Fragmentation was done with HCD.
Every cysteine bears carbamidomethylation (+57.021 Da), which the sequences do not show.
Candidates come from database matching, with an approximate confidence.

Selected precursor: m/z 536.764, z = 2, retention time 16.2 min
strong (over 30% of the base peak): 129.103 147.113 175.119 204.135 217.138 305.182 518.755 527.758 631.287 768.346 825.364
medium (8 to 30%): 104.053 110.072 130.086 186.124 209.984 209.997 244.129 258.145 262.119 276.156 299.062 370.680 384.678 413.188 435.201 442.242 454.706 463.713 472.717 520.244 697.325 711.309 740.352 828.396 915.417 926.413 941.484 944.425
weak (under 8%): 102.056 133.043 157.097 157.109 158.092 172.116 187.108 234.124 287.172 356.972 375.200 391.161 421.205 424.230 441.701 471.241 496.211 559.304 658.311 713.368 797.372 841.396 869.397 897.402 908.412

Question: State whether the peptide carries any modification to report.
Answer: No, none to report.

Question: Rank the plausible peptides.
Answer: MLDRDHTGK, probability 99%

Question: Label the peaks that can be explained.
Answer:
* 104.05 = M immonium
* 110.07 = H immonium
* 129.10 = y_1-H2O
* 130.09 = y_1-NH3
* 147.11 = y_1
* 186.12 = y_2-H2O
* 187.11 = y_2-NH3
* 204.14 = y_2
* 217.14 = a_2
* 287.17 = y_3-H2O
* 305.18 = y_3
* 384.68 = b_6++
* 424.23 = y_4-H2O
* 435.20 = b_7++
* 442.24 = y_4
* 454.71 = b_8-H2O++
* 463.71 = b_8++
* 471.24 = y_8++
* 527.76 = precursor-H2O++
* 631.29 = b_5
* 713.37 = y_6
* 740.35 = a_6
* 768.35 = b_6
* 828.40 = y_7
* 841.40 = a_7
* 869.40 = b_7
* 908.41 = b_8-H2O
* 926.41 = b_8
* 941.48 = y_8

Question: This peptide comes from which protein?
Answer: Grancalcin (GCA, P28676), residues 100 to 108.

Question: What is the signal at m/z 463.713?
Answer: The ion b_8++ gives the peak at m/z 463.713; it corresponds to the first 8 residues (MLDRDHTG), charge 2+.

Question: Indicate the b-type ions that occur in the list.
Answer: b5, b6, b7 and b8.

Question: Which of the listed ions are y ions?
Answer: y1, y2, y3, y4, y6, y7 and y8.